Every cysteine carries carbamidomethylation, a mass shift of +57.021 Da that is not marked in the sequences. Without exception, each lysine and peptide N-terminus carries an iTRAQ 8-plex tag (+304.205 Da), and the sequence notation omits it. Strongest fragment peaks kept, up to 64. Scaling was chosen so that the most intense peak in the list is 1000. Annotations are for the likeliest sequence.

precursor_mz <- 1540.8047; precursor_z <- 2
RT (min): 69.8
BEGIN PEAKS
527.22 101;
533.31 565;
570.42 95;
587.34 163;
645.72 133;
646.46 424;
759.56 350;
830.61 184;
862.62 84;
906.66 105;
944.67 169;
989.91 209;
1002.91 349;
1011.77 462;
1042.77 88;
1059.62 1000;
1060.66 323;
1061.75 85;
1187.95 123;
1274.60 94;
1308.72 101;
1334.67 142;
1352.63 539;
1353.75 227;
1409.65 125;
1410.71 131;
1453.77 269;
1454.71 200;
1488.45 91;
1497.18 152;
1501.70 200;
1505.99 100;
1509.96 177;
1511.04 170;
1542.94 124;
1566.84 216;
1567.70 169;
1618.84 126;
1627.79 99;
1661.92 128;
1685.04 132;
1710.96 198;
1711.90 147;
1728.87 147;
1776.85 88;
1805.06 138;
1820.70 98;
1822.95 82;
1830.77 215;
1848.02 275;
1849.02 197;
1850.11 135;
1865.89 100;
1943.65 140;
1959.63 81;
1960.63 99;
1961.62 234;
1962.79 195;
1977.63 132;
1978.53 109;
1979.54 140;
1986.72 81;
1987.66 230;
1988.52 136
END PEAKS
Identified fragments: 533.31 [b2], 587.34 [y5], 646.46 [b3], 759.56 [b4], 830.61 [b5], 944.67 [b6], 1011.77 [y18²⁺], 1042.77 [b7-NH3], 1059.62 [b7], 1060.66 [b7+i], 1274.60 [y23²⁺], 1334.67 [y12-H2O], 1352.63 [y12], 1353.75 [y12+i], 1453.77 [y13], 1454.71 [y13+i], 1566.84 [y14], 1567.70 [y14+i], 1710.96 [b13-H2O], 1711.90 [b13-H2O+i], 1728.87 [b13]
Best candidate: VEIIANDQGNRITPSYVAFTPEGER
Reliability: secure, 99%
Modifications: only the fixed ones; Monoisotopic mass: 3079.5881 Da; Share of listed intensity explained: 50%; Bond coverage: 10 of 24; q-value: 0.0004; Protein match: Endoplasmic reticulum chaperone BiP (Hspa5, P06761); Protein positions: 50-74; Measured neutral mass: 3079.595 Da

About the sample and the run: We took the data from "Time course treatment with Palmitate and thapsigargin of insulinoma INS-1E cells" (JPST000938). Sample from Rattus rattus. Sample details: material: INS-1E insulinoma cells; strain: INS-1E. Digest: trypsin. MS/MS on LTQ Orbitrap Velos, fragmentation by CID. The fragment scans are low resolution (about ±0.5 m/z).